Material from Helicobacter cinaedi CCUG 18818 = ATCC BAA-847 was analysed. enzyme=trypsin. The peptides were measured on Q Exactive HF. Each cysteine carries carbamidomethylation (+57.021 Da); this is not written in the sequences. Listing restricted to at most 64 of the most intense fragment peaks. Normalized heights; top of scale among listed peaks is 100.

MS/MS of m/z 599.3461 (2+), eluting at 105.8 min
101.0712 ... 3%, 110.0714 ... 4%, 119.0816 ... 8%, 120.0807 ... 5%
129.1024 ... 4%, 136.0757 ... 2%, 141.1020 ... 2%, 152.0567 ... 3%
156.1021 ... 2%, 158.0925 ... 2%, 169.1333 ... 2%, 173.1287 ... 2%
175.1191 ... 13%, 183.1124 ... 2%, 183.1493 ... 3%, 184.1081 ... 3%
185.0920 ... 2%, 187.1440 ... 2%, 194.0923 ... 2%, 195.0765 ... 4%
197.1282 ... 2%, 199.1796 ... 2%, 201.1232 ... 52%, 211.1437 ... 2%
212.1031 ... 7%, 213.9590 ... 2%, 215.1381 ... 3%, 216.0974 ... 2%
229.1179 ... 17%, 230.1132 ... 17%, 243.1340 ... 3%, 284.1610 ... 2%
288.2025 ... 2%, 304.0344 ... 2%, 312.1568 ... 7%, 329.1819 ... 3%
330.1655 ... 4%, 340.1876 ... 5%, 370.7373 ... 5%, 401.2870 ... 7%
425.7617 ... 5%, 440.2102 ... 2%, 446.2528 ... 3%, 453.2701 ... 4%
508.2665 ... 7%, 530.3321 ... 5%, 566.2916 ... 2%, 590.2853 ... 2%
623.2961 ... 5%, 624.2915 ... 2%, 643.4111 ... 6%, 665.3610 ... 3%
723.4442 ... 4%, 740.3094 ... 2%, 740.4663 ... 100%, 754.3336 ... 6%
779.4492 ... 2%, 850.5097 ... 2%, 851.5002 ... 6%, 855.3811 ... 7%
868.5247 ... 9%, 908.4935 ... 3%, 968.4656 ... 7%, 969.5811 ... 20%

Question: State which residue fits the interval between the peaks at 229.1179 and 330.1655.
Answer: gap=101.0476; residue=threonine (T); residue mass=101.0477

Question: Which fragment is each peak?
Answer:
  101.0712 Imm-Q
  158.0925 y1-NH3
  175.1191 y1
  183.1493 int(PL-CO)
  187.1440 int(IT-CO)
  197.1282 int(IT-H2O)
  201.1232 a2
  211.1437 int(PL)
  212.1031 int(TQ-H2O)
  215.1381 int(IT)
  229.1179 b2
  230.1132 int(TQ)
  243.1340 int(LE)
  288.2025 y2
  312.1568 b3-H2O
  330.1655 b3
  340.1876 int(PLE)
  370.7373 y6^2
  401.2870 y3
  425.7617 y7-H2O^2
  440.2102 b4-H2O
  453.2701 int(PLEI)
  530.3321 y4
  643.4111 y5
  723.4442 y6-NH3
  740.4663 y6
  850.5097 y7-H2O
  851.5002 y7-NH3
  868.5247 y7
  969.5811 y8

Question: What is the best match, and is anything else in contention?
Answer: DITQPLEIIR (secure)